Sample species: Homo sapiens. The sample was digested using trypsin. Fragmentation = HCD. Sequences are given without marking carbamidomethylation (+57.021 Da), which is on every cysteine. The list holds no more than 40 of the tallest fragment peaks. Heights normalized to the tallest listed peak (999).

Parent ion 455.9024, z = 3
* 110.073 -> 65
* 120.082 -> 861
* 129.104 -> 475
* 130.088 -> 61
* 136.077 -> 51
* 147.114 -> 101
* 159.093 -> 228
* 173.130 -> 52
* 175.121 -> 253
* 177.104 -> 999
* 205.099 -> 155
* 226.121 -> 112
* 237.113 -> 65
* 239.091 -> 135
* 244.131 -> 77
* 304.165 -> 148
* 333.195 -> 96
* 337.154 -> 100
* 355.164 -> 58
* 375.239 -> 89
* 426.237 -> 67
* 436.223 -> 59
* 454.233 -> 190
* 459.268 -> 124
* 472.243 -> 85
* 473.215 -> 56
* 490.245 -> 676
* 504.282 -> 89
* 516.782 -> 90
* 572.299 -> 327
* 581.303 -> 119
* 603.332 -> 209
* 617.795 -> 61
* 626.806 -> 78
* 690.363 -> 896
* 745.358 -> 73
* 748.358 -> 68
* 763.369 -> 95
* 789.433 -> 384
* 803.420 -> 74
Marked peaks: 175.121 [y1 +R], 304.165 [y2 +E], 490.245 [y3 +W], 603.332 [y4 +I], 690.363 [y5 +S], 789.433 [y6 +V], 459.268 [y7^2 +K], 516.782 [y8^2 +D], 581.303 [y9^2 +E], 205.099 [b2 +GF], 763.369 [b7], 473.215 [y3-17], 237.113 [y3-17^2], 572.299 [y9-18^2], 745.358 [b7-18], 177.104 [a2], 244.131 [internal DK], 472.243 [internal EDKV], 120.082 [imm F], 159.093 [imm W]
Hits: {"GFEDKVSIWER": "99%"}
PTMs: none
Molecular formula: C62H92N16O19
Calculated mass: 1364.6725 Da
Backbone bonds with an ion: 9 of 10
From protein: Cytoplasmic dynein 2 heavy chain 1 (DYNC2H1, Q8NCM8)
Protein's organism: Homo sapiens
Observed mass: 1364.685 Da
Residues the ladder does not order: G1-F2